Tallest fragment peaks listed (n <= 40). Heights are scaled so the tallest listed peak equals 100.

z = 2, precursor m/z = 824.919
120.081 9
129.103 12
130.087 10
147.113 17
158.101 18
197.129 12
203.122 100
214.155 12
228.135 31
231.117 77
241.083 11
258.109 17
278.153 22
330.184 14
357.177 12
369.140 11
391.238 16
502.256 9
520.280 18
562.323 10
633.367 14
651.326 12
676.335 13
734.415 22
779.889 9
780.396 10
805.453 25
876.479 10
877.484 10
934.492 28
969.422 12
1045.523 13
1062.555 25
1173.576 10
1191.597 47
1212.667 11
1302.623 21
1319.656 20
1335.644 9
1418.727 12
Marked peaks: 147.11 = y1 +K; 278.15 = y2 +M; 391.24 = y3 +I; 520.28 = y4 +E; 633.37 = y5 +L; 734.42 = y6 +T; 805.45 = y7 +A; 934.49 = y8 +E; 1062.56 = y9 +Q; 1191.60 = y10 +E; 1319.66 = y11 +Q; 1418.73 = y12 +V; 231.12 = b2 +MV; 330.18 = b3 +V; 129.10 = y1-H2O; 130.09 = y1-NH3; 1045.52 = y9-NH3; 1173.58 = y10-H2O; 1302.62 = y11-NH3; 651.33 = y11-H2O++; 203.12 = a2; 228.14 = internal VQ; 258.11 = internal QE; 357.18 = internal VQE
Top candidate: MVVQEQEATLEIMK, 0.99
Mods: none | Molecular formula: C70H121N17O24S2 | Intensity explained: 77% | Backbone bonds with an ion: 12 of 13 | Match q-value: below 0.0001 | Protein: Titin (sls, Q9I7U4) | Protein's organism: Drosophila melanogaster | Order taken from the database: M1-V2

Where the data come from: The sample under study is from Drosophila melanogaster. Recorded for this sample: material: flight muscle. Enzyme used for proteolysis: trypsin. The peptide ions were fragmented by HCD; the mass spectrometer was Q Exactive HF.